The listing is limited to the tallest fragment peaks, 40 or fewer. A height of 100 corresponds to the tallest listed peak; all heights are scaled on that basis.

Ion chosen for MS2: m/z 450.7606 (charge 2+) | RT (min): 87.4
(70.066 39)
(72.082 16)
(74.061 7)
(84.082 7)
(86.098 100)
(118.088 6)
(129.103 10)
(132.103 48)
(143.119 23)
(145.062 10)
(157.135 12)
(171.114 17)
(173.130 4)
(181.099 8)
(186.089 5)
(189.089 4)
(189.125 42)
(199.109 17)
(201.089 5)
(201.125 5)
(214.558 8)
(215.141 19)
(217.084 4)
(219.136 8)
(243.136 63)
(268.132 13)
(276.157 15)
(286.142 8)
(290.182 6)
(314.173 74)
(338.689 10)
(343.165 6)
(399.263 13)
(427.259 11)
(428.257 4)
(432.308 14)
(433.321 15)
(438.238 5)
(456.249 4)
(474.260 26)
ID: LEAIPTSGL (prob. 0.60); else LEALPTGTV (prob. 0.35)
Another sequence also explains some of the peaks.
Observed mass: 899.507 Da
Identified fragments (first sequence): 70.066: Imm-P | 74.061: Imm-T | 86.098: Imm-L/I | 132.103: y1 | 145.062: internal SG | 171.114: y2-H2O | 181.099: internal PT-H2O | 189.089: internal TS | 189.125: y2 | 199.109: internal PT | 201.089: internal EA | 215.141: a2 | 243.136: b2 | 268.132: internal PTS-H2O | 276.157: y3 | 286.142: internal PTS | 314.173: b3 | 343.165: internal PTSG | 399.263: a4 | 427.259: b4 | 428.257: b4 iso1 | 456.249: y5-H2O | 474.260: y5

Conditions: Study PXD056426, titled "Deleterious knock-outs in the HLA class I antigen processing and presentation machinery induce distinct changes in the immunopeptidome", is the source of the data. The sample was sourced from Homo sapiens. The sample: strain: HAP1; material: cultured cells; extract: HLA class I immunopeptides (W6/32 immunoprecipitation). These peptides were analyzed without prior protease digestion. Measured on Q Exactive HF (HCD).